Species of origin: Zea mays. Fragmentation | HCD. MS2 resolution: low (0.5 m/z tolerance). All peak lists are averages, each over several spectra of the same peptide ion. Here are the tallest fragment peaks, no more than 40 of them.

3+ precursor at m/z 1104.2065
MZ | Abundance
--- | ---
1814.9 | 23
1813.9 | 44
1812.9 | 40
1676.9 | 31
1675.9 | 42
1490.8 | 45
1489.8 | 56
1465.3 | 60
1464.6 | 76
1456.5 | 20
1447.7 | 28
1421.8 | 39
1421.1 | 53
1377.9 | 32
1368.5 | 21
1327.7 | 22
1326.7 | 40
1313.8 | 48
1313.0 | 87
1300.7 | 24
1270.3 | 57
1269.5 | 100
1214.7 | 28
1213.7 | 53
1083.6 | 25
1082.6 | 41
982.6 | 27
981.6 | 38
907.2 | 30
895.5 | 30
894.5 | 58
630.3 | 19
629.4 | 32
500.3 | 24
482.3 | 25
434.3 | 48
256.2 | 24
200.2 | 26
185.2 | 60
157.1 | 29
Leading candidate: LAAQSSESPSNTVLIHWYIMTSPFTDASTR
Est. probability: 0.99
Elemental formula: C146H224N38O48S | Share of listed intensity explained: 72% | Order taken from the database: L1-A2, S6-E7, P9-I15, P23-D26, A27-R30
Identified fragments: 157.1 a2 or y1-18 | 185.2 b2 | 256.2 b3 | 434.3 y4 | 894.5 y8 | 895.5 y8 iso1 | 907.2 y15^2+ | 981.6 y9 | 982.6 y9 iso1 | 1082.6 y10 | 1083.6 y10 iso1 | 1213.7 y11 | 1214.7 y11 iso1 | 1269.5 y22^2+ | 1313.0 y23^2+ | 1326.7 y12 | 1327.7 y12 iso1 | 1368.5 y24-18^2+ | 1421.1 y25^2+ | 1464.6 y26^2+ | 1489.8 y13 | 1490.8 y13 iso1 | 1675.9 y14 | 1676.9 y14 iso1 | 1812.9 y15 | 1813.9 y15 iso1